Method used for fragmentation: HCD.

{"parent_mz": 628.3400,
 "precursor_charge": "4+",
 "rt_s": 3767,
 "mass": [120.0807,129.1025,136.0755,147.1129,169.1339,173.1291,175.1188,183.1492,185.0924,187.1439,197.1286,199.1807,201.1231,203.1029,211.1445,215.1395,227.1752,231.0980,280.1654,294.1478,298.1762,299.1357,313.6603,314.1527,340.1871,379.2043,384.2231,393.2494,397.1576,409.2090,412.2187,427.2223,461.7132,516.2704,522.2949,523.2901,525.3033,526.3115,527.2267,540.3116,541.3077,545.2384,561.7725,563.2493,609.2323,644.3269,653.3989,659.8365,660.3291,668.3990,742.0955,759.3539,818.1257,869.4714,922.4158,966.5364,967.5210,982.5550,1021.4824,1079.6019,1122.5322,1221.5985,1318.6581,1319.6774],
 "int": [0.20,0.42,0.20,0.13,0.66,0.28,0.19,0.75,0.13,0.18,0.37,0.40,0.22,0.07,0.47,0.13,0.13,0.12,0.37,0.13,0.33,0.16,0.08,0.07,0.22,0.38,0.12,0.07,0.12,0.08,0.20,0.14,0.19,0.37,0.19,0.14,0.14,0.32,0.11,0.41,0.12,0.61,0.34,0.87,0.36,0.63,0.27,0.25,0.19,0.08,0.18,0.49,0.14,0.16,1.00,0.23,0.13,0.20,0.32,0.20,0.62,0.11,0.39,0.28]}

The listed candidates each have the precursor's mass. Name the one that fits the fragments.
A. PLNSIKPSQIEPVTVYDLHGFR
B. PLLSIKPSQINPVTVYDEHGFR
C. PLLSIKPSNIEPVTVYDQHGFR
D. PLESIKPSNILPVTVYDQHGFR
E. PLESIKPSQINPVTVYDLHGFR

D
b and y ions matched in the spectrum: 7 for A, 5 for B, 14 for C, 20 for D and 8 for E.

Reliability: 99%
Marked peaks: 175.1188 is y1 +R, 379.2043 is y3 +GF, 516.2704 is y4 +H, 644.3269 is y5 +Q, 759.3539 is y6 +D, 922.4158 is y7 +Y, 461.7132 is y7++, 1021.4824 is y8 +V, 1122.5322 is y9 +T, 561.7725 is y9++, 1221.5985 is y10 +V, 1318.6581 is y11 +P, 659.8365 is y11++, 211.1445 is b2 +PL, 340.1871 is b3 +E, 427.2223 is b4 +S, 540.3116 is b5 +I, 668.3990 is b6 +K, 966.5364 is b9 +PSN, 1079.6019 is b10 +I, 314.1527 is y5-NH3++, 409.2090 is b4-H2O, 522.2949 is b5-H2O, 183.1492 is a2, 169.1339 is internal PV-CO, 173.1291 is internal SI-CO, 185.0924 is internal PS, 197.1286 is internal PV, 199.1807 is internal IL-CO, 201.1231 is internal SI, 227.1752 is internal IL, 280.1654 is internal PVT-H2O, 298.1762 is internal PVT, 299.1357 is internal PSN, 412.2187 is internal PSNI, 525.3033 is internal PSNIL, 120.0807 is immonium F, 136.0755 is immonium Y